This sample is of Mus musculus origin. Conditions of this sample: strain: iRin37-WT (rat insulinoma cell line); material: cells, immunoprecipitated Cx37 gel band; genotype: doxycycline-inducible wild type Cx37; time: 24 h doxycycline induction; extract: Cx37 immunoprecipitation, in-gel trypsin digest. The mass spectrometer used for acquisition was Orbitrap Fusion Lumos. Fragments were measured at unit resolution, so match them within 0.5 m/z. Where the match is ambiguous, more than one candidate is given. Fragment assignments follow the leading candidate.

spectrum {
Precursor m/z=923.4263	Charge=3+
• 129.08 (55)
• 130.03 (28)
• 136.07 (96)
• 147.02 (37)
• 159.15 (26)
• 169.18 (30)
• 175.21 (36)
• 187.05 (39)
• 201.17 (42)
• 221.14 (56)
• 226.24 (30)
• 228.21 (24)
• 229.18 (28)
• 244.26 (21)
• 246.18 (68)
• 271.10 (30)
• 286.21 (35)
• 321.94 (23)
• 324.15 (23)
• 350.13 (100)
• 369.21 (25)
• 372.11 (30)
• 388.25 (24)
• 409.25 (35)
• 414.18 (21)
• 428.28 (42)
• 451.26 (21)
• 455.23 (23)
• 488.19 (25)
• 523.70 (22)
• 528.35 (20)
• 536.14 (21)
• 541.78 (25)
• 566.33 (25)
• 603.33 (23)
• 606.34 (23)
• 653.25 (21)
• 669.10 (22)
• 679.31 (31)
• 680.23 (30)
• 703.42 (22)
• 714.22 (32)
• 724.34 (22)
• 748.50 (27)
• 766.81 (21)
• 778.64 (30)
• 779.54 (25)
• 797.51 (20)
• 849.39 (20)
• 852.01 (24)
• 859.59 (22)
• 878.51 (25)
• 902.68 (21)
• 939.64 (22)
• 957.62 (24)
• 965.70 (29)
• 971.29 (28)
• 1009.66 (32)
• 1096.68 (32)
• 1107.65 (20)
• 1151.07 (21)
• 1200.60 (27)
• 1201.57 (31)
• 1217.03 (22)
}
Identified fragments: no assignments
Best hit: unknown
Observed mass: 2767.257 Da